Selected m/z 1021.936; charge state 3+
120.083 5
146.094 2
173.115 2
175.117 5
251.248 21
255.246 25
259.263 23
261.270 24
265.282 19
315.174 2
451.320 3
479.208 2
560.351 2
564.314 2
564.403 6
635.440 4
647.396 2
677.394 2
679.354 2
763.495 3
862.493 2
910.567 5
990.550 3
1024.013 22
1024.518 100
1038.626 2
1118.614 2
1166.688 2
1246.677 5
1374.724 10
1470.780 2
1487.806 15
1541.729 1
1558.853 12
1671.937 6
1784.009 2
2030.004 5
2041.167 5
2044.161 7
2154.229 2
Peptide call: (tmtpro)-AALSSQQQQQLALLLQQFQALK(tmtpro)
Probability: 0.99
PTMs: a TMTpro tag on the N-terminus and a TMTpro tag on K22
Calculated mass: 3062.7737 Da
Explained intensity: 24%
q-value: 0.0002
Precursor neutral mass: 3062.786 Da
Order not fixed by the main ion series: A1-S4, S5-Q6
Peaks accounted for:
mz,ion
1487.806,b11
1558.853,b12
1374.724,b10
1671.937,b13
564.403,y2
1246.677,b9
910.567,y5
120.083,immonium F
635.440,y3
451.320,y1
990.550,b7
763.495,y4
1038.626,y6
647.396,b4
1118.614,b8
1470.780,b11-NH3
862.493,b6
1166.688,y7
2154.229,b17

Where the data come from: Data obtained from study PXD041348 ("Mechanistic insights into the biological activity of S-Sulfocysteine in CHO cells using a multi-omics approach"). Organism: Cricetulus griseus. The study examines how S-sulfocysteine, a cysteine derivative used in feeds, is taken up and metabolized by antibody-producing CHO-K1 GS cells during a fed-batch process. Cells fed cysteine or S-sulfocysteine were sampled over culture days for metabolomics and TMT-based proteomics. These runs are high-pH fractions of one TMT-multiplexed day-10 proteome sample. The sample was digested using trypsin. Acquisition was done on timsTOF Pro.